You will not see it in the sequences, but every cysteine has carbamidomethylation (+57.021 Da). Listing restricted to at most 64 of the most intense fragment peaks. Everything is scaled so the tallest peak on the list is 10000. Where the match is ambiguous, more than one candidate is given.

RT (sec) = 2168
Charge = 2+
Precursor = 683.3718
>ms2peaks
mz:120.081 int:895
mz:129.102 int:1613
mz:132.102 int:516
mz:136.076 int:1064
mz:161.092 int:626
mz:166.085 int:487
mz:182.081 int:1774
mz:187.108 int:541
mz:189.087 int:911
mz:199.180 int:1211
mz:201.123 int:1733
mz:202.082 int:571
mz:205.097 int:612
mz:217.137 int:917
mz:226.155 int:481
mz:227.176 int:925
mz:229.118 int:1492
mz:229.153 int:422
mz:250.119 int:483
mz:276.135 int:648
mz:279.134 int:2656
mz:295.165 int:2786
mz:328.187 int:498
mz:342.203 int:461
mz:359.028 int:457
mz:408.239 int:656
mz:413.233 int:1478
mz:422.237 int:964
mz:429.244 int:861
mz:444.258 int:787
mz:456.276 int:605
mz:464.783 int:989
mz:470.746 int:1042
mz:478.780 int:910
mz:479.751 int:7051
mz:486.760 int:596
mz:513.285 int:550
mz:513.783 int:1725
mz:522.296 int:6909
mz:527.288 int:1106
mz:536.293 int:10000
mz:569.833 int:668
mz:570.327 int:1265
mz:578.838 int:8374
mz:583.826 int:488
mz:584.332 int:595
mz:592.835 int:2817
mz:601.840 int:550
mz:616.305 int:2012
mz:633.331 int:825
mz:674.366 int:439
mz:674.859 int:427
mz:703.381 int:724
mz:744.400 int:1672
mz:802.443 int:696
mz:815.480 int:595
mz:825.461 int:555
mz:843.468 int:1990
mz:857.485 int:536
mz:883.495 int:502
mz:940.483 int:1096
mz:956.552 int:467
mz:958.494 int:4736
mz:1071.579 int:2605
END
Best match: TSVRGDKVDILY (very strong)
PTMs: none | Elemental formula: C60H100N16O20 | Precursor error: -0.7 ppm | Matched intensity: 58% | Cleavages seen: 8 of 11 | Source protein: FACT complex subunit SPT16 (SUPT16H, Q9Y5B9) | Location: 690-701 | Protein's organism: Homo sapiens | Precursor neutral mass: 1364.729 Da
Peak labels: {"136.076": "imm(Y)", "161.092": "a2", "182.081": "y1", "187.108": "internal SV", "189.087": "b2", "199.180": "internal IL-CO", "201.123": "internal DI-CO", "227.176": "internal IL", "229.118": "internal DI", "295.165": "y2", "328.187": "internal VDI", "342.203": "internal DIL", "413.233": "b8-H2O^2", "422.237": "b8^2", "444.258": "b4", "470.746": "b9-H2O^2", "479.751": "b9^2", "527.288": "b10-H2O^2", "536.293": "b10^2", "583.826": "b11-H2O^2", "584.332": "b11-H2O^2 iso1", "592.835": "b11^2", "616.305": "b6", "674.366": "parent-H2O^2", "674.859": "parent-NH3^2", "744.400": "b7", "825.461": "b8-H2O", "843.468": "b8", "940.483": "b9-H2O", "958.494": "b9", "1071.579": "b10"}

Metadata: The sample under study is from Homo sapiens. Anti-HA immunoprecipitation from HEK 293T cells; S-trap digestion with chymotrypsin, reduction and alkylation, Oasis HLB cleanup; nanoAcquity nanoLC on Q Exactive Plus, DDA Top10; Proteome Discoverer search for arginine methylation. Sample details: strain: HEK 293T; extract: chymotrypsin digest. Enzyme used for proteolysis: chymotrypsin. Fragmentation by HCD.